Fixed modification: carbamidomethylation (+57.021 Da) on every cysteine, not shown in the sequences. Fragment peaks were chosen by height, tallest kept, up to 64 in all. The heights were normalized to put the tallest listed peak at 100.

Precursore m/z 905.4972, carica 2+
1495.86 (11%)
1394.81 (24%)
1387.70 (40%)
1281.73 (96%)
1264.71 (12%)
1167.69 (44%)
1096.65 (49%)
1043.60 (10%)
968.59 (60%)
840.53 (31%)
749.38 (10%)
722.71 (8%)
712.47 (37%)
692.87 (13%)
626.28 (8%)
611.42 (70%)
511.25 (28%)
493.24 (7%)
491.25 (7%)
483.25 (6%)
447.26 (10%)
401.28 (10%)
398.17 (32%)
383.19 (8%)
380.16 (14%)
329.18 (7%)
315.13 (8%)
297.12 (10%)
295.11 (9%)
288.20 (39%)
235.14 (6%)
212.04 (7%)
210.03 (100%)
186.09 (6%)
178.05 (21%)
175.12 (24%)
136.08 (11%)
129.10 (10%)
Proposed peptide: EGQTLNAQQQTPLILR (high)
Modifications: none
Calculated mass: 1808.9745 Da
Share of listed intensity explained: 67%
Cleavages seen: 12 of 15
Neutral mass: 1808.980 Da
Residues whose order the peaks leave open: E1-Q3, P12-L13
Identified fragments: 175.12: y1+, 288.20: y2+, 401.28: y3+, 611.42: y5+, 712.47: y6+, 840.53: y7+, 968.59: y8+, 1096.65: y9+, 1167.69: y10+, 1281.73: y11+, 1394.81: y12+, 1495.86: y13+, 315.13: b3+, 1264.71: y11-NH3+, 297.12: b3-H2O+, 398.17: b4-H2O+, 511.25: b5-H2O+, 626.28: b6-NH3+, 186.09: int(GQ), 329.18: int(TLN)

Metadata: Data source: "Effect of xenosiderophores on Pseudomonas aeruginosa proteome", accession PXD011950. The sample was prepared from Pseudomonas aeruginosa PAO1. Digestion was done with trypsin. Measurements were performed with Q Exactive as the instrument.